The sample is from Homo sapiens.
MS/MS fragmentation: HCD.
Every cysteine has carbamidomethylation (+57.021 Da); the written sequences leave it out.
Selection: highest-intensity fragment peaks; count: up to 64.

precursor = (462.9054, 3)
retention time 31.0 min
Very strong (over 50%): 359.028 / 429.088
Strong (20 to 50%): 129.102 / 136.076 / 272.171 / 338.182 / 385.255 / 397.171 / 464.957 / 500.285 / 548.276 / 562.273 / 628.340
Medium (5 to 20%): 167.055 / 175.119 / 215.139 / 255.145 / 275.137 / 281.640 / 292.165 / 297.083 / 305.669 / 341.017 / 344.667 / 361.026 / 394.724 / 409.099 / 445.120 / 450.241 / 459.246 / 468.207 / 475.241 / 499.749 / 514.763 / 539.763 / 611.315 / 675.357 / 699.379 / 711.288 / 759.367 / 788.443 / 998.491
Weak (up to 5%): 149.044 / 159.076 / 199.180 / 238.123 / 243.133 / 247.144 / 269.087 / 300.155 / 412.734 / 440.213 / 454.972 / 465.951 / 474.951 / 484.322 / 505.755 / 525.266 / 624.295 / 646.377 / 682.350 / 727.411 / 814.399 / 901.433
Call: YKPPSN[Deamidated]AQDLPR
How sure: 99%
Competing matches: none found
Mods: deamidation on N6
Formula: C61H95N17O20
Theoretical neutral mass: 1385.6939 Da
Share of listed intensity explained: 37%
Source protein: Ubiquitin carboxyl-terminal hydrolase 25 (USP25, Q9UHP3)
Taxon: Homo sapiens
Order not shown by the fragments: Y1-K2
What each peak is:
  136.076 imm(Y)
  175.119 y1
  255.145 y2-17
  272.171 y2
  275.137 b2-17
  292.165 b2
  305.669 y5-18^2+
  344.667 b6^2+
  385.255 y3
  397.171 int. PPSN[Deamidated]
  468.207 int. PPSN[Deamidated]A
  499.749 y9^2+
  500.285 y4
  539.763 y10-17^2+
  548.276 y10^2+
  611.315 y5-17
  628.340 y5
  682.350 y6-17
  699.379 y6
  759.367 b7
  814.399 y7
  901.433 y8
  998.491 y9